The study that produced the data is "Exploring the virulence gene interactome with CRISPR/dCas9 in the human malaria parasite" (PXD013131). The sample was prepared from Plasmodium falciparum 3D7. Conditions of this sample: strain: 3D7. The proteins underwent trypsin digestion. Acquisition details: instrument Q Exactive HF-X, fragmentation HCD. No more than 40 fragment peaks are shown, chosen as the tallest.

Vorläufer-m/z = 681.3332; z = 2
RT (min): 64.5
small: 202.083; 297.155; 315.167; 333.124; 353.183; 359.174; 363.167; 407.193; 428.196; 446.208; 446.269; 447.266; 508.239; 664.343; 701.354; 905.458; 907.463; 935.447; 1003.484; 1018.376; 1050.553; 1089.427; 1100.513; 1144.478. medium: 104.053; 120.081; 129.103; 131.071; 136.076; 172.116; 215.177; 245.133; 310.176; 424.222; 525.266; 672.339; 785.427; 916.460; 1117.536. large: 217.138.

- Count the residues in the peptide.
  Its length is 11 residues.

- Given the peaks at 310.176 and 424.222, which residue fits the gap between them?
  Delta = 114.046; match: asparagine (N) (residue mass 114.043).

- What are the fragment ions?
  310.18 = y2 +YK, 424.22 = y3 +N, 525.27 = y4 +T, 672.34 = y5 +F, 785.43 = y6 +I, 916.46 = y7 +M, 1003.48 = y8 +S, 1117.54 = y9 +N, 245.13 = b2 +ML, 359.17 = b3 +N, 446.21 = b4 +S, 129.10 = y1-H2O, 407.19 = y3-NH3, 508.24 = y4-NH3, 1100.51 = y9-NH3, 428.20 = b4-H2O, 217.14 = a2, 202.08 = NS internal, 297.16 = LNS-H2O internal, 315.17 = LNS internal, 333.12 = NSM internal, 363.17 = FTN internal, 104.05 = Imm-M, 120.08 = Imm-F, 136.08 = Imm-Y

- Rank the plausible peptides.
    MLNSMIFTNYK (prob. 99%)

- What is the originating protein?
  Armadillo repeat protein (PF3D7_1456700, Q8IKR2), residues 208 to 218.

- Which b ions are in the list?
  b2, b3 and b4.